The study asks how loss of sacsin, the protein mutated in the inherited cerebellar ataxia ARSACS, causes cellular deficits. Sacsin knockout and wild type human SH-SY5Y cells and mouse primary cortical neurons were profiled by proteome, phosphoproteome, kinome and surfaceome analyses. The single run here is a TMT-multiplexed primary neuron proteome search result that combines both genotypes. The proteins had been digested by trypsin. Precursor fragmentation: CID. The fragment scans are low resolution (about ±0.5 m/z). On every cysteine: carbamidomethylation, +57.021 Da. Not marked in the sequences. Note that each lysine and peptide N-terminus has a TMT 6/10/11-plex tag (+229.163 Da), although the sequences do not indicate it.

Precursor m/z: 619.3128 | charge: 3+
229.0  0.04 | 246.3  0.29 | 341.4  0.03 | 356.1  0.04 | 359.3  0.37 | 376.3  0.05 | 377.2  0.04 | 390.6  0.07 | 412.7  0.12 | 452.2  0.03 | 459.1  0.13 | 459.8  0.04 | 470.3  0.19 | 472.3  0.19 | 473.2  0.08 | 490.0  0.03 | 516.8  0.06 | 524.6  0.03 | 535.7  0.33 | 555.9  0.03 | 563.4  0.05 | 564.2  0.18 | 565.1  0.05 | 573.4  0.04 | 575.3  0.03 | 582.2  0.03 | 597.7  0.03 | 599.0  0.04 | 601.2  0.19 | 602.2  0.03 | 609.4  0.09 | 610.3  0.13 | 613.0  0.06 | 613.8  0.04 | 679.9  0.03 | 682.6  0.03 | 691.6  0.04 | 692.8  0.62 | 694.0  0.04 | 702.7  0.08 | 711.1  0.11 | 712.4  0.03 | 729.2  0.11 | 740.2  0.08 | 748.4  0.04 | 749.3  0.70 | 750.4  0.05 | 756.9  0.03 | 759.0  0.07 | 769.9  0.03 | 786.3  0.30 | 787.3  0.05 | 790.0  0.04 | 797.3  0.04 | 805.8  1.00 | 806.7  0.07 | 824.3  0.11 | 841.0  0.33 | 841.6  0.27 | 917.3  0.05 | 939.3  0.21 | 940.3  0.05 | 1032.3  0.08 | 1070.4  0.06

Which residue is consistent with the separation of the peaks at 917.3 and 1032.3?
It works out to 115.0, which fits aspartate (D) (residue mass 115.0).

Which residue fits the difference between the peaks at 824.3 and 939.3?
The spacing comes out at 115.0. That corresponds to aspartate (D), residue mass 115.0.

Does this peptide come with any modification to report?
None to report.

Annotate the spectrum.
246.3,y(2)
359.3,y(3)
472.3,y(4)
601.2,y(5)
729.2,y(6)
786.3,y(7)
917.3,y(8)
459.1,y(8)^2
1032.3,y(9)
516.8,y(9)^2
573.4,y(10)^2
711.1,b(4)
824.3,b(5)
412.7,b(5)^2
939.3,b(6)
470.3,b(6)^2
1070.4,b(7)
535.7,b(7)^2
692.8,b(10)^2
749.3,b(11)^2
805.8,b(12)^2
841.0,b(13)^2
229.0,y(2)-NH3
564.2,b(8)^2 or y(10)-H2O^2
473.2,y(4) isotope
602.2,y(5) isotope
787.3,y(7) isotope
940.3,b(6) isotope

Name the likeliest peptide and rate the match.
#1 FSSCIDMGQELLAR (very high)

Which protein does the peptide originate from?
Spectrin beta chain (Sptbn2, Q68FG2), residues 1963 to 1976.

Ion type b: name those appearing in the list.
b4, b5, b6, b7, b10, b11, b12 and b13.